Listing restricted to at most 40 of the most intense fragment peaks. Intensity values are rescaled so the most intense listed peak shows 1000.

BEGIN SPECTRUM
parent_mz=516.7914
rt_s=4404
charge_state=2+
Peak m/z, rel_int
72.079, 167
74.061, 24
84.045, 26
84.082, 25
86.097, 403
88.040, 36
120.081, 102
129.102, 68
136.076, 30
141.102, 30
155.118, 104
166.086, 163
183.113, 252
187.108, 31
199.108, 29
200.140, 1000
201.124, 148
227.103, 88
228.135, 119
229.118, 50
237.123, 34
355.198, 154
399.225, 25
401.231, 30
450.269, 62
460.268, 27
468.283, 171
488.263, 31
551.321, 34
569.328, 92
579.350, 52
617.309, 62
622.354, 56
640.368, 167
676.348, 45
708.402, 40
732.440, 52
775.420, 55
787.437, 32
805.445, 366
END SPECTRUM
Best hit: NLPEKLTAF, 98%
Mods: none; Elemental formula: C48H77N11O14; Mass error: +3.0 ppm; Bond coverage: 4 of 8; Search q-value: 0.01; Precursor neutral mass: 1031.568 Da; Order not shown by the fragments: N1-L2, P3-E4, K5-T7
Annotated peaks:
ion	m/z
immonium T	74.061
immonium E-H2O	84.045
immonium K-NH3	84.082
immonium L/I	86.097
immonium F	120.081
y1	166.086
internal-PE-CO	199.108
a2	200.140
internal-PE	227.103
b2	228.135
y2	237.123
internal-PEK	355.198
internal-LPEK	468.283
internal-PEKLT	569.328
y5	579.350
internal-PEKLTA	640.368
y7-H2O	787.437
y7	805.445

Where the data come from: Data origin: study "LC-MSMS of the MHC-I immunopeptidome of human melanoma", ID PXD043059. Species of origin: Homo sapiens. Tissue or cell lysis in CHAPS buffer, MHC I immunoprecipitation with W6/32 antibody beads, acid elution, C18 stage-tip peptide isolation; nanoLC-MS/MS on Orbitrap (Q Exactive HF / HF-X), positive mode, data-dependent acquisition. Sample conditions: extract: MHC class I immunoprecipitated peptides. Keep in mind that nobody digested this sample with a protease before measuring it.